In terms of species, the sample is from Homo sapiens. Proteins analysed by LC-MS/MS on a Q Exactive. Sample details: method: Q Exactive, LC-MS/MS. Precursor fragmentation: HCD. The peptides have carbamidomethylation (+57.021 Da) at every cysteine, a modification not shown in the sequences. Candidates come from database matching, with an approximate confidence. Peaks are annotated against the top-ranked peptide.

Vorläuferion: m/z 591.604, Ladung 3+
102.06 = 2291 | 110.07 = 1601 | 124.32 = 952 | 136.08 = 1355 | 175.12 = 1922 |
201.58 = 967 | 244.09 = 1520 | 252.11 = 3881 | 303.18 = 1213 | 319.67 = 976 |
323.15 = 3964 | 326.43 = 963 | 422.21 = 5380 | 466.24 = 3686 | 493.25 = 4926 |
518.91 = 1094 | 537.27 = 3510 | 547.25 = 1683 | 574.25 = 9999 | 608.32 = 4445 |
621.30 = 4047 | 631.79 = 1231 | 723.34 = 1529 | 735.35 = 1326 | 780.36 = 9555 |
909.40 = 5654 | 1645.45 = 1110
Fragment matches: 175.12 -> y1 | 303.18 -> y2 | 466.24 -> y3 | 537.27 -> y4 | 608.32 -> y5 | 723.34 -> y6 | 780.36 -> y7 | 909.40 -> y8 | 252.11 -> b2 | 323.15 -> b3 | 422.21 -> b4 | 493.25 -> b5 | 621.30 -> b6 | 735.35 -> b7 | 574.25 -> b11-H2O^2 | 244.09 -> NE internal | 102.06 -> imm. E | 110.07 -> imm. H | 136.08 -> imm. Y
Best candidate: NHAVAQNEEGDAAYQR, very high
PTMs: none; Chemical formula: C72H109N25O28; Source protein: Enoyl-CoA hydratase domain-containing protein 2, mitochondrial (ECHDC2, Q86YB7); Residues: 208-223; Precursor neutral mass: 1771.790 Da